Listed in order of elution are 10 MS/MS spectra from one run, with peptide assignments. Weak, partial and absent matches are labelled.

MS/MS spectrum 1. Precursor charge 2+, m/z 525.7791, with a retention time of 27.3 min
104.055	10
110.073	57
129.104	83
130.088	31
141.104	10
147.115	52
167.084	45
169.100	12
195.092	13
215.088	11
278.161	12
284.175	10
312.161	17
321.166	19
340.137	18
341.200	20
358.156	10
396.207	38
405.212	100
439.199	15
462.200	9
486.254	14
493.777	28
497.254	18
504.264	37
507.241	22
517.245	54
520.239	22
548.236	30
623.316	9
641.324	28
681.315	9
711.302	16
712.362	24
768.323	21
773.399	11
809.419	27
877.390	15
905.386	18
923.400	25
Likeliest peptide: KGPM(ox)TEIMK (70%) / KGPMTEIM(ox)K (20%)
Taxon: Brochothrix thermosphacta
Measured neutral mass: 1049.544 Da
Interpreted peaks (best match):
- imm(M), 104.055
- y1-NH3, 130.088
- y1, 147.115
- b2-NH3, 169.100
- b7, 773.399

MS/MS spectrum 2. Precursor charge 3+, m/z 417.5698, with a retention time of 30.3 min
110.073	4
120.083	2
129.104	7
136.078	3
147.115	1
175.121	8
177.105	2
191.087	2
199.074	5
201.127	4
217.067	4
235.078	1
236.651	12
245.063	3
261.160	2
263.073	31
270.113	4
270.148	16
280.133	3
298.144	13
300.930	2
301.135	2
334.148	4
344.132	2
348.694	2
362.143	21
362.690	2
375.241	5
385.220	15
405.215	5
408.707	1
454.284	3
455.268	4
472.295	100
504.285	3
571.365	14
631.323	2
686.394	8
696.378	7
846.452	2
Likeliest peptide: LYKENVVTER (90%)
PTMs: none
Molecular formula: C55H91N15O18
Mass error: +16.7 ppm
Measured neutral mass: 1249.688 Da
Order taken from the database: L1-V6, T8-E9
Interpreted peaks:
- imm(Y), 136.078
- y1, 175.121
- y3, 405.215
- y4, 504.285

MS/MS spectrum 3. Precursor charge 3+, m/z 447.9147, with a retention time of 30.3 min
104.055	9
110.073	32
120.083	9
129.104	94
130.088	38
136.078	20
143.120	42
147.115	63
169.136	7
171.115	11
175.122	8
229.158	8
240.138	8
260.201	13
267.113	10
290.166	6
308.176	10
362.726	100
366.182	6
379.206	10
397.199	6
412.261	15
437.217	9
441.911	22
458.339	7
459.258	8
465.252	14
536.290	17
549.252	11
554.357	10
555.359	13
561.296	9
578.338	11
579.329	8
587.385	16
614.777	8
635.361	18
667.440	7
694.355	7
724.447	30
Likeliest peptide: EKYKVDTVTMK (90%)
PTMs: none
Molecular formula: C59H100N14O19S
Mass error: +15.8 ppm
Taxon: Brochothrix thermosphacta
Measured neutral mass: 1340.722 Da
Order taken from the database: E1-V5, T7-V8, T9-M10
Interpreted peaks:
- imm(M), 104.055
- y1-H2O, 129.104
- y1-NH3, 130.088
- imm(Y), 136.078
- y1, 147.115
- b2-H2O, 240.138
- y5++, 290.166
- y3, 379.206
- precursor-H2O+++, 441.911
- y5, 579.329
- y6, 694.355
Further peaks fit a co-eluting peptide: AVHEVVLK, charge 2, m/z 447.78; its peaks: b2 171.115, y2 260.201, b3 308.176, b4 437.217, y4 458.339, b5 536.290, y5 587.385, b6 635.361, y6 724.447

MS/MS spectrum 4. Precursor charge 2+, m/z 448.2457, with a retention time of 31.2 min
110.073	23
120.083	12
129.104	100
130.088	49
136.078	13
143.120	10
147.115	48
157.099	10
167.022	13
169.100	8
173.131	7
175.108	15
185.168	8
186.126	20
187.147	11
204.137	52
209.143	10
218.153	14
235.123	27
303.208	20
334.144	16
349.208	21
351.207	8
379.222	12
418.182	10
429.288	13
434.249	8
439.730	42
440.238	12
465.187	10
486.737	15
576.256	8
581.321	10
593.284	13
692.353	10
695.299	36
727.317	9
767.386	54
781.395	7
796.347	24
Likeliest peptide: KGEFMVGK (99%)
PTMs: none
Molecular formula: C40H66N10O11S
Mass error: +15.1 ppm
Measured neutral mass: 894.477 Da
Order taken from the database: none
Interpreted peaks:
- imm(F), 120.083
- y1-H2O, 129.104
- y1-NH3, 130.088
- y1, 147.115
- internal VG, 157.099
- b2-NH3, 169.100
- b2, 186.126
- y2, 204.137
- y3, 303.208
- internal GEF, 334.144
- y4, 434.249
- precursor-NH3++, 439.730
- internal GEFM, 465.187
- b5-NH3, 576.256
- y5, 581.321
- b5, 593.284
- b6, 692.353
- y7, 767.386

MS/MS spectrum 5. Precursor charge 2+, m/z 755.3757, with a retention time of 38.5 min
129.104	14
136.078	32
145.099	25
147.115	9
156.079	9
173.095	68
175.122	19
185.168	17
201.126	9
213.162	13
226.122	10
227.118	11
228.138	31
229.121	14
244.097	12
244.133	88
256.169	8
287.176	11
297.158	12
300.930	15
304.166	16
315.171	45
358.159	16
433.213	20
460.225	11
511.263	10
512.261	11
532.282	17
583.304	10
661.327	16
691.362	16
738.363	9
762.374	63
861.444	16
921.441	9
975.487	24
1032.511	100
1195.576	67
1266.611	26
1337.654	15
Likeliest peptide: TAAAYGNVTEVEER (99%)
PTMs: none
Molecular formula: C63H100N18O25
Mass error: +17.3 ppm
Taxon: Brochothrix thermosphacta
Measured neutral mass: 1508.737 Da
Order taken from the database: T1-A2
Interpreted peaks:
- imm(Y), 136.078
- a2, 145.099
- b2, 173.095
- y1, 175.122
- internal VT, 201.126
- b3-H2O, 226.122
- internal EV, 229.121
- b3, 244.133
- a4, 287.176
- b4-H2O, 297.158
- y2, 304.166
- b4, 315.171
- y3, 433.213
- b5-H2O, 460.225
- y4, 532.282
- y5, 661.327
- y6, 762.374
- y7, 861.444
- y8, 975.487
- y9, 1032.511
- y10, 1195.576
- y11, 1266.611
- y12, 1337.654

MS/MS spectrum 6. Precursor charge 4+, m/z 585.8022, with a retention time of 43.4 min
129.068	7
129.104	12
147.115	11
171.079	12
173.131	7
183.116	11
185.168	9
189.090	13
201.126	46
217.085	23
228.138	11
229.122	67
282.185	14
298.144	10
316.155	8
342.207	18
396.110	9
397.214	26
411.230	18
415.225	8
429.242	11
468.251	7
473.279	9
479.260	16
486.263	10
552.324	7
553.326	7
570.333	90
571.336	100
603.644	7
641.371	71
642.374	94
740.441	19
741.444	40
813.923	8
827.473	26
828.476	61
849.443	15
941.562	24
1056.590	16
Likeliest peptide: TDLNAQALEHMQKGEVEEAVK (60%)
Measured neutral mass: 2339.180 Da
Interpreted peaks:
- y1, 147.115
- a2, 189.090
- b2, 217.085
- y4-NH3, 429.242
- y9-NH3++, 486.263
- y14++, 813.923
- y15++, 849.443

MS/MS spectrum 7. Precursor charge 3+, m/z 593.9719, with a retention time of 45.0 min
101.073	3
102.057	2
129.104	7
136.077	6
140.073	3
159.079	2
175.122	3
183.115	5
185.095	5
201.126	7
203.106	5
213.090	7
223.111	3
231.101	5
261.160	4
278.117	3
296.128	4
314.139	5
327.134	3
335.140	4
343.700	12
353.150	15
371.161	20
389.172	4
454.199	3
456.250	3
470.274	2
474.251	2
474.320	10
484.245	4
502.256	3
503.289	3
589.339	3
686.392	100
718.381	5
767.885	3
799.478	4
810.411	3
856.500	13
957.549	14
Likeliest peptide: EVQDLKDYASQLENK (60%)
Measured neutral mass: 1778.894 Da
Interpreted peaks:
- a1, 102.057
- imm(Y), 136.077
- a2, 201.126
- y2, 261.160
- b4-H2O, 454.199
- y4, 503.289
- y6, 718.381
- y13-NH3++, 767.885
- b7-H2O, 810.411

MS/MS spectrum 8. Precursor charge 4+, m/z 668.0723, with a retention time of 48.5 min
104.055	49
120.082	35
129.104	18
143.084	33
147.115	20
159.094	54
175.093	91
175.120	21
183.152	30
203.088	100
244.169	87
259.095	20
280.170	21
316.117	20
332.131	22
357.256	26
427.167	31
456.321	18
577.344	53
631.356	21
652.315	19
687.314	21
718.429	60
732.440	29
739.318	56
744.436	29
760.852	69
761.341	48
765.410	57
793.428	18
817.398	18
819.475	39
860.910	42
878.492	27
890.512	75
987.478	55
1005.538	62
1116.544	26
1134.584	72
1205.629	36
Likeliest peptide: M(ox)KYDNAPLSIFEQEPTHYANER (90%)
PTMs: oxidation on M1
Molecular formula: C117H173N31O39S
Mass error: +14.0 ppm
Measured neutral mass: 2668.260 Da
Order taken from the database: M1-A6, P7-L8, E12-E14, P15-H17, Y18-E21
Interpreted peaks:
- imm(M), 104.055
- imm(F), 120.082
- y1, 175.120
- y5, 652.315
- y11++, 687.314
- b6, 739.318
- y12++, 760.852
- y13++, 817.398
- y14++, 860.910
- y8, 987.478
Further peaks fit a co-eluting peptide: MAEDGTFEVLPK, charge 2, m/z 668.84; its peaks: y1 147.115, b2 203.088, y2 244.169, b3 332.131, y3 357.256, y4 456.321, y6 732.440, y8 890.512, y9 1005.538, y10 1134.584, y11 1205.629

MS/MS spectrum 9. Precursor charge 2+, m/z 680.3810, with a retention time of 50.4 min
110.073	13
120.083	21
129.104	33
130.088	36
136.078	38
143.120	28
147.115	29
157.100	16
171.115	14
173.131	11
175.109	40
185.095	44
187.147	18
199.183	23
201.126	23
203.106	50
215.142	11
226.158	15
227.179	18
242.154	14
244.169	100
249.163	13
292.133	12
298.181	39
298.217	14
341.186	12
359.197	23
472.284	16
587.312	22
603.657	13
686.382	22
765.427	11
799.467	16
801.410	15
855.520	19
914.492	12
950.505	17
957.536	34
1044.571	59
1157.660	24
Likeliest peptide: TTLSGTLVDIDPK (99%)
PTMs: none
Molecular formula: C59H102N14O22
Mass error: +13.3 ppm
Taxon: Brochothrix thermosphacta
Measured neutral mass: 1358.747 Da
Order taken from the database: G5-T6
Interpreted peaks:
- y1-H2O, 129.104
- y1-NH3, 130.088
- y1, 147.115
- internal LS-CO, 173.131
- a2, 175.109
- b2-H2O, 185.095
- internal TL-CO, 187.147
- internal LS, 201.126
- b2, 203.106
- internal TL, 215.142
- y2-H2O, 226.158
- y2, 244.169
- b3-H2O, 298.181
- y3-H2O, 341.186
- y3, 359.197
- y4, 472.284
- y5, 587.312
- y6, 686.382
- y7, 799.467
- y9, 957.536
- y10, 1044.571
- y11, 1157.660

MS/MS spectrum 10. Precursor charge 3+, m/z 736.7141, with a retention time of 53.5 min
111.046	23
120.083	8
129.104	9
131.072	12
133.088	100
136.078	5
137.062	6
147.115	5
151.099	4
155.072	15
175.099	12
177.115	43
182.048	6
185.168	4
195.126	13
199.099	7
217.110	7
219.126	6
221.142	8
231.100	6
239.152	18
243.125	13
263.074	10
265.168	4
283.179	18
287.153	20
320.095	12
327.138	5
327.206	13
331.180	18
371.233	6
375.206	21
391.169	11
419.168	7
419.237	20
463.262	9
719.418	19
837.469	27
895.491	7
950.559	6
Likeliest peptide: DM(ox)GVPNDIAETVIPLGANTHK (90%)
PTMs: oxidation on M2
Molecular formula: C94H154N26O33S
Mass error: +14.1 ppm
Measured neutral mass: 2207.120 Da
Order taken from the database: D1-M2, P5-V12, P14-H20
Interpreted peaks:
- y1-H2O, 129.104
- y1, 147.115
- b2, 263.074
- b3, 320.095
- a4, 391.169
- b4, 419.168
- y8++, 419.237
- y8, 837.469
- y17++, 895.491
- y9, 950.559

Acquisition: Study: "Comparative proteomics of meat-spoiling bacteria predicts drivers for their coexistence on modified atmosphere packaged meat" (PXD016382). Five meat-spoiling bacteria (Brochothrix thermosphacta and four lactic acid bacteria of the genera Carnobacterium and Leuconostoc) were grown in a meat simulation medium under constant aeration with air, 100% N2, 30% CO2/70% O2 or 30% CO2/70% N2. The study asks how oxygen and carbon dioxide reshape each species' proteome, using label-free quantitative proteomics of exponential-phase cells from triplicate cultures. Experimental condition: material: bacterial cells; medium: meat simulation medium; time: exponential growth phase. Enzymatic digestion was performed using trypsin. Fragmentation: HCD; instrument: Q Exactive HF-X.